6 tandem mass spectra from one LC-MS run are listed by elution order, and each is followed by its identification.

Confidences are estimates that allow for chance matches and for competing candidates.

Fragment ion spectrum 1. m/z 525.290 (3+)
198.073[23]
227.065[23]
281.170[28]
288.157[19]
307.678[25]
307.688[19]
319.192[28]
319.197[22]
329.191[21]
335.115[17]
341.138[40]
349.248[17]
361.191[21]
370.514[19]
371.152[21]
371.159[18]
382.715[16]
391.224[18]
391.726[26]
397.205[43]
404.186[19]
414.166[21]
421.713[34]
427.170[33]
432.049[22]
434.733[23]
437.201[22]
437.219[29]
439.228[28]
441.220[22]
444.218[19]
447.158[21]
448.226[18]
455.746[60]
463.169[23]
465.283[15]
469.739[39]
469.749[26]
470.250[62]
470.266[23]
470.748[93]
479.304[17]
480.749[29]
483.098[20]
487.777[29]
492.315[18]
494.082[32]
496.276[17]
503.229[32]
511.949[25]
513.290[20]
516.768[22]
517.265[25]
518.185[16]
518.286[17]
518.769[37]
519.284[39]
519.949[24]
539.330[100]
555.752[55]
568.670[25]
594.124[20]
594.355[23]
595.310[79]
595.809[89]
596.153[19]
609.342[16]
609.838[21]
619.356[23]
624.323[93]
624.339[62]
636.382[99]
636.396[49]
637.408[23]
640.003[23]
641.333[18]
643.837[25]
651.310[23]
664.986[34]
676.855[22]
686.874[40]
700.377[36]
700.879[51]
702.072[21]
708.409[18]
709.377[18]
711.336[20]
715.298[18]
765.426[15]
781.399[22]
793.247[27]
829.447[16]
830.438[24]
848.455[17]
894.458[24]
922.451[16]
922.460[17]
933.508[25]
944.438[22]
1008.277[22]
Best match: ARERQPAEPPGPLR (99%)
Modifications: none
Cleavages seen: 9 of 13
Species: Mus musculus
Observed mass: 1572.848 Da
Identified fragments: 329.191 -> a(3), 361.191 -> b(6)-NH3²⁺, 469.739 -> b(8)²⁺, 513.290 -> b(4), 519.284 -> prec-H2O³⁺, 539.330 -> y(5), 595.310 -> b(11)²⁺, 595.809 -> b(11)²⁺ iso1, 609.342 -> y(11)²⁺, 609.838 -> y(11)²⁺ iso1, 619.356 -> y(6)-NH3, 624.323 -> b(5)-NH3, 636.382 -> y(6), 643.837 -> b(12)²⁺, 700.377 -> b(13)²⁺, 700.879 -> b(13)²⁺ iso1, 765.426 -> y(7), 933.508 -> y(9)

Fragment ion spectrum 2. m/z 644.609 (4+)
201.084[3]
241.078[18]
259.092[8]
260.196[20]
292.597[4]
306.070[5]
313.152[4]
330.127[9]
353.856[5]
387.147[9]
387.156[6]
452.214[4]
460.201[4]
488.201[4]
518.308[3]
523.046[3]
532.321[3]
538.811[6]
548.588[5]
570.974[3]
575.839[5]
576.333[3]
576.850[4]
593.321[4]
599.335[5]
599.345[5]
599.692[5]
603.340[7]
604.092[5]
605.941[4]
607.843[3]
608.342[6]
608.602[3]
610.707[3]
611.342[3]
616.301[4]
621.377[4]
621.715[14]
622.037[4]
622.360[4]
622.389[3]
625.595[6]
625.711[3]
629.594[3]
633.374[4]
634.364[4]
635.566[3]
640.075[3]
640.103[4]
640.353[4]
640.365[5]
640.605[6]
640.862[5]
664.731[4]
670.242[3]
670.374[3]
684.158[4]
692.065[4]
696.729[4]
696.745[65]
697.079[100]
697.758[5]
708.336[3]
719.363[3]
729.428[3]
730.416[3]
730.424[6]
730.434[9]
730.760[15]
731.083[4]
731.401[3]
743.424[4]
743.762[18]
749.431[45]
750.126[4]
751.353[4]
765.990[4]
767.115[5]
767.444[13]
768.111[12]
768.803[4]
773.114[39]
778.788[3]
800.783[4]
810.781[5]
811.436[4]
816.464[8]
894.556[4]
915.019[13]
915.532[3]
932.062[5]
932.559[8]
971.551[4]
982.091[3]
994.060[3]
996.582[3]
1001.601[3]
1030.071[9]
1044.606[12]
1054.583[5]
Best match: (ac)-SEAGTPEGPIKKKRPPVKEEDLK (90%)
Modifications: acetylation on the N-terminus
Cleavages seen: 8 of 22
Species: Mus musculus
Observed mass: 2574.407 Da
Identified fragments: 241.078 -> b(2)-H2O, 259.092 -> b(2), 260.196 -> y(2), 330.127 -> b(3), 387.147 -> b(4), 460.201 -> a(5), 488.201 -> b(5), 532.321 -> y(13)³⁺, 621.377 -> y(16)³⁺, 640.103 -> prec-H2O⁴⁺, 640.353 -> prec-NH3⁴⁺, 640.605 -> prec-NH3⁴⁺ iso1, 696.745 -> y(18)³⁺, 697.079 -> y(18)³⁺ iso1, 730.424 -> y(19)³⁺, 749.431 -> y(20)³⁺, 773.114 -> y(21)³⁺, 894.556 -> y(15)-NH3²⁺, 1044.606 -> y(18)²⁺, 1054.583 -> y(9)

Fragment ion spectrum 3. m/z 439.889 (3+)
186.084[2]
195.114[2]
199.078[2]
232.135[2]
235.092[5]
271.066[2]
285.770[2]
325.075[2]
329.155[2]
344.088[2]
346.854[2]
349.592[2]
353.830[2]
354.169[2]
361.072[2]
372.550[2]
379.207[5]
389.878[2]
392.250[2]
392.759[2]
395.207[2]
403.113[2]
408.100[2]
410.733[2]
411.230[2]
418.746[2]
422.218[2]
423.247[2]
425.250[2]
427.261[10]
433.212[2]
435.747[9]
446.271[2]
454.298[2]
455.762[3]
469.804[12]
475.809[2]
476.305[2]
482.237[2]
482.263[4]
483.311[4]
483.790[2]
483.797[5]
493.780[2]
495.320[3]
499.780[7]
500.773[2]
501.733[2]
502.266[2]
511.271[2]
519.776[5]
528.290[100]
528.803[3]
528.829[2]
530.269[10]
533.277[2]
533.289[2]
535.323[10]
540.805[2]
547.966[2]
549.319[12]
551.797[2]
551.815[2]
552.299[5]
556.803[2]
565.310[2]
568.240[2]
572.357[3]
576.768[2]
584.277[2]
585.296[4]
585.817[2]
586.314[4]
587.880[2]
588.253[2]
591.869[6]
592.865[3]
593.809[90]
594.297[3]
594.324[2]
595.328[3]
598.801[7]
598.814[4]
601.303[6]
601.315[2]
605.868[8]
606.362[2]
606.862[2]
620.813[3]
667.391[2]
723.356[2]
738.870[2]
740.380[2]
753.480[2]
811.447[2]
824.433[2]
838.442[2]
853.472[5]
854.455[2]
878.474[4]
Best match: MMGQLRAPSNGR (99%)
Modifications: none
Cleavages seen: 8 of 11
Species: Mus musculus
Observed mass: 1316.645 Da
Identified fragments: 235.092 -> a(2), 329.155 -> y(3)-NH3, 379.207 -> y(7)²⁺, 433.212 -> y(4), 435.747 -> y(8)²⁺, 499.780 -> y(9)²⁺, 519.776 -> y(10)-NH3²⁺, 528.290 -> y(10)²⁺, 530.269 -> y(5), 584.277 -> y(6)-NH3, 585.296 -> y(11)-NH3²⁺, 593.809 -> y(11)²⁺, 601.303 -> y(6), 740.380 -> y(7)-NH3, 853.472 -> y(8)-NH3

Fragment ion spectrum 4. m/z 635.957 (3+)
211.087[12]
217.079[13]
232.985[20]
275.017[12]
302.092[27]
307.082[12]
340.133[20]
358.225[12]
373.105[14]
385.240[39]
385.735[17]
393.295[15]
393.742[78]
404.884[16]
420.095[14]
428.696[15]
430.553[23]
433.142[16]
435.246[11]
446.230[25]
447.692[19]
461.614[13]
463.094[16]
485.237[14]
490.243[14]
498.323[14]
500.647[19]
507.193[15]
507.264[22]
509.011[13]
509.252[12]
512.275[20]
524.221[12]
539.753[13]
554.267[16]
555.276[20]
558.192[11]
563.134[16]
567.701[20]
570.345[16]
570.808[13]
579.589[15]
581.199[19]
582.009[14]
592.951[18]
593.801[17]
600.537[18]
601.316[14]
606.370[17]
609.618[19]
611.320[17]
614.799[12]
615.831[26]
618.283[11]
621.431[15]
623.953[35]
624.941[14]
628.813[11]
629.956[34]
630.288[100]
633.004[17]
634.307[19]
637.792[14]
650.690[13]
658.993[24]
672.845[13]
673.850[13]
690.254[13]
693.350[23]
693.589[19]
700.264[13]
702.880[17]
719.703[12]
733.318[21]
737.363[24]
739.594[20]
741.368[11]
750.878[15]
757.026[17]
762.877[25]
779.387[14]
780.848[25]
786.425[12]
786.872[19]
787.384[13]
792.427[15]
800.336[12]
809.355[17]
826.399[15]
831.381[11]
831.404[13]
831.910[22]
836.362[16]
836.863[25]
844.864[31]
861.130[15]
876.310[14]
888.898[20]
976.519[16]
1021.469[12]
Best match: EDGMEDDRGDLRVEAKA (99%)
Modifications: none
Cleavages seen: 8 of 16
Species: Mus musculus
Observed mass: 1904.849 Da
Identified fragments: 217.079 -> a(2), 302.092 -> b(3), 393.742 -> y(7)²⁺, 433.142 -> b(4), 629.956 -> prec-H2O³⁺, 630.288 -> prec-NH3³⁺, 672.845 -> y(12)²⁺, 737.363 -> y(13)²⁺, 800.336 -> b(14)-H2O²⁺, 809.355 -> b(14)²⁺, 831.404 -> y(15)²⁺, 831.910 -> y(15)²⁺ iso1, 836.362 -> b(15)-NH3²⁺, 836.863 -> b(15)-NH3²⁺ iso1, 844.864 -> b(15)²⁺, 888.898 -> y(16)²⁺

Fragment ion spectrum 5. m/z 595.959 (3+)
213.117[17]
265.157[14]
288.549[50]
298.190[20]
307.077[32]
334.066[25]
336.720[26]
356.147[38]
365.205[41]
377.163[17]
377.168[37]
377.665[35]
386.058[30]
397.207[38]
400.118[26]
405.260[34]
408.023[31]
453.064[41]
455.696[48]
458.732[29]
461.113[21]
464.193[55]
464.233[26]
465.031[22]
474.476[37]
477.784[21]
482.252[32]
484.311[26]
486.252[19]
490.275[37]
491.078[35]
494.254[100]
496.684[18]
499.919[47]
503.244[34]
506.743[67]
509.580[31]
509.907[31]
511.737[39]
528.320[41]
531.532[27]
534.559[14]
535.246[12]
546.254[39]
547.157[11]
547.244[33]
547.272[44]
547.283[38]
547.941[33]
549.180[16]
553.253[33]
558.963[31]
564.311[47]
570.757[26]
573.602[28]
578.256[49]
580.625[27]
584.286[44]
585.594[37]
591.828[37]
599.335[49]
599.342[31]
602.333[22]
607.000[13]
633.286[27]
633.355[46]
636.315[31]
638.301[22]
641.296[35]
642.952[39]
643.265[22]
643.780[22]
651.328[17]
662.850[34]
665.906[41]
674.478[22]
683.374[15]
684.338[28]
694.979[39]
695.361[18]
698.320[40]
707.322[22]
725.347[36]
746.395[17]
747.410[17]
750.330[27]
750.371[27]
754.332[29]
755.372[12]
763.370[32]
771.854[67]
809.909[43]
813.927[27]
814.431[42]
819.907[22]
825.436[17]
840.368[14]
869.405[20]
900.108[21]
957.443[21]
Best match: (ac)-SQRHSDSSLDEKLLE (90%)
Modifications: acetylation on the N-terminus
Cleavages seen: 7 of 14
Species: Mus musculus
Observed mass: 1784.855 Da
Identified fragments: 377.168 -> b(6)²⁺, 484.311 -> y(4)-H2O, 511.737 -> b(9)-H2O²⁺, 578.256 -> b(10)²⁺, 638.301 -> b(5), 698.320 -> b(12)-NH3²⁺, 746.395 -> y(6), 763.370 -> b(13)²⁺, 819.907 -> b(14)²⁺, 840.368 -> b(7)

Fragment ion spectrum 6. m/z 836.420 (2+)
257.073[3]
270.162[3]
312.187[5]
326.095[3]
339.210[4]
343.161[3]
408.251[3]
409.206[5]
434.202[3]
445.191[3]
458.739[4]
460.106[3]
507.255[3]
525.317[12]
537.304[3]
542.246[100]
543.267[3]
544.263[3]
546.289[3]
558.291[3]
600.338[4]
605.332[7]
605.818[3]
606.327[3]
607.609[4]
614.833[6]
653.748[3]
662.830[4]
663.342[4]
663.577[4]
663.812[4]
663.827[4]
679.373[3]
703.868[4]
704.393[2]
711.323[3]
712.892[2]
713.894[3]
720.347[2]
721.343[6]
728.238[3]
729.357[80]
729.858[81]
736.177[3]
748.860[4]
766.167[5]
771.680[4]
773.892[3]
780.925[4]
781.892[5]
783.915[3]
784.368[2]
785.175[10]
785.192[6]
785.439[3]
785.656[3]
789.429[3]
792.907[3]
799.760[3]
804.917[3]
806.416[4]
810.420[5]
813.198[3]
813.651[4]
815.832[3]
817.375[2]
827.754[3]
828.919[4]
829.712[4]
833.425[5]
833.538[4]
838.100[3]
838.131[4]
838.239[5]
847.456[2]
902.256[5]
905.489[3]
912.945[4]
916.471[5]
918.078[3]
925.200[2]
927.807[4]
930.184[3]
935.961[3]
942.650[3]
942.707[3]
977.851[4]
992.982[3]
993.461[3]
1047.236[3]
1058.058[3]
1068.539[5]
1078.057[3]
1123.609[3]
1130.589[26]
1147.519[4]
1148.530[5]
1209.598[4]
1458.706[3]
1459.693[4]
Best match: TLPGRPGPEPQPPVDD (90%)
Modifications: none
Cleavages seen: 7 of 15
Species: Mus musculus
Observed mass: 1670.825 Da
Identified fragments: 312.187 -> b(3), 409.206 -> int PPVD, 445.191 -> y(4), 525.317 -> b(5), 542.246 -> y(5), 605.332 -> b(6)-NH3, 605.818 -> b(12)-NH3²⁺, 703.868 -> b(14)-NH3²⁺, 720.347 -> y(14)-H2O²⁺, 729.357 -> y(14)²⁺, 729.858 -> y(14)²⁺ iso1, 905.489 -> b(9), 993.461 -> y(9), 1130.589 -> b(11), 1147.519 -> y(11), 1148.530 -> y(11) iso1

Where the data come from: The sample derives from Mus musculus. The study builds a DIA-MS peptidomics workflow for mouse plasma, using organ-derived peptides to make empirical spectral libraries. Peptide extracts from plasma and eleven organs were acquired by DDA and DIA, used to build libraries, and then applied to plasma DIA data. Was there a digestion step? No, the peptides were measured without protease treatment. Run on timsTOF HT.